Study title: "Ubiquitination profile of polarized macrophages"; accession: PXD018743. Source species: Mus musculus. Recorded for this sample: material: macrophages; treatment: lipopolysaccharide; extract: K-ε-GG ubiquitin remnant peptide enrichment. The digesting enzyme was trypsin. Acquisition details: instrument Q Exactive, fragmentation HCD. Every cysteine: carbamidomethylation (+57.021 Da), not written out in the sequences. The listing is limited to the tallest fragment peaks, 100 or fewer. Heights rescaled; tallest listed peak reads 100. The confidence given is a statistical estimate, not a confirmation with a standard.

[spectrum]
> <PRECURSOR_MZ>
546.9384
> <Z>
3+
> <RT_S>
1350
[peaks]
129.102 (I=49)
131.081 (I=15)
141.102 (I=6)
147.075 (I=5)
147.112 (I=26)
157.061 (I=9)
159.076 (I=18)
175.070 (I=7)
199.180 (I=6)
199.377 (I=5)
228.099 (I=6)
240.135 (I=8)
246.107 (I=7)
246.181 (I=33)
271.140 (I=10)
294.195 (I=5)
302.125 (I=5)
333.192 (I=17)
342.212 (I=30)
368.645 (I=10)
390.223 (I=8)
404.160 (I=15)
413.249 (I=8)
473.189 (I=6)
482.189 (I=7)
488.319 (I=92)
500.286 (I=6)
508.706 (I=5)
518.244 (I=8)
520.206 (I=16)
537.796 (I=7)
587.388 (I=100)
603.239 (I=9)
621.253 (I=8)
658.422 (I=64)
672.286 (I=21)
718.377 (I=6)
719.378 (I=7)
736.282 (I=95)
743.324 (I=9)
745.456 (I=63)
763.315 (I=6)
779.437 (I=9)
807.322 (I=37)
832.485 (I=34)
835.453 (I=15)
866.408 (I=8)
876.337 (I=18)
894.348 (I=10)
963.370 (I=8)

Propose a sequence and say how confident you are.
1. KM[Oxidation]DETDASSAVK[GG]VK (prob. 0.99)

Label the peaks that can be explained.
587.388 (y4) | 736.282 (b6) | 488.319 (y3) | 658.422 (y5) | 745.456 (y6) | 129.102 (y1-18) | 807.322 (b7) | 832.485 (y7) | 246.181 (y2) | 342.212 (internal-VK[GG]) | 147.112 (y1) | 672.286 (b6-64) | 876.337 (b8-18) | 159.076 (internal-AS) | 520.206 (b4) | 404.160 (b7^2) | 131.081 (internal-AS-28) | 894.348 (b8) | 368.645 (b6^2) | 743.324 (b7-64) | 157.061 (internal-SS-18) | 603.239 (b5-18) | 413.249 (internal-AVK[GG]) | 621.253 (b5) | 963.370 (b9-18) | 482.189 (b9-18^2) | 175.070 (internal-SS) | 246.107 (internal-ASS) | 500.286 (internal-SAVK[GG]) | 228.099 (internal-ASS-18) | 294.195 (y4^2) | 302.125 (b5-18^2) | 147.075 (internal-SS-28)